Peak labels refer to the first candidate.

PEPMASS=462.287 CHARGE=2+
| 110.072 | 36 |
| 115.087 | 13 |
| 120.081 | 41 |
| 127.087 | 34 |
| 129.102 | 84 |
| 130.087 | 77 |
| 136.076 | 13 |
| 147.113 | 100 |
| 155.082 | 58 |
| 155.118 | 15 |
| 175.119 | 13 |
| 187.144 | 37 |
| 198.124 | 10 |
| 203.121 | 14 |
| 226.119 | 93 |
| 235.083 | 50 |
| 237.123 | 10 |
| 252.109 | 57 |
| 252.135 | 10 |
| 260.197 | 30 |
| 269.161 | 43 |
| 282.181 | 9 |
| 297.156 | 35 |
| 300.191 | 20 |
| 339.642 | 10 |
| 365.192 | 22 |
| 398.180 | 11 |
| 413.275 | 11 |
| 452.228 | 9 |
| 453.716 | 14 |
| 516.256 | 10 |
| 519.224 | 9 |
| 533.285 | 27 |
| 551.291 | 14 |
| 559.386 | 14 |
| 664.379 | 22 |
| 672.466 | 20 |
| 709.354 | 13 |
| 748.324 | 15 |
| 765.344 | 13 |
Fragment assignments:
147.11	y1
260.20	y2
559.39	y5
672.47	y6
252.11	b2
365.19	b3
452.23	b4
551.29	b5
664.38	b6
129.10	y1-H2O
130.09	y1-NH3
235.08	b2-NH3
533.29	b5-H2O
282.18	internal LSV-H2O
300.19	internal LSV
413.28	internal LSVL
110.07	imm(H)
Leading candidate: NHLSVLIK (0.99)
Mods: none | Formula: C42H74N12O11 | Theoretical neutral mass: 922.5600 Da | Share of listed intensity explained: 53% | Bond coverage: 6 of 7

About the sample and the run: The proteins underwent trypsin digestion. Instrument used: Q Exactive.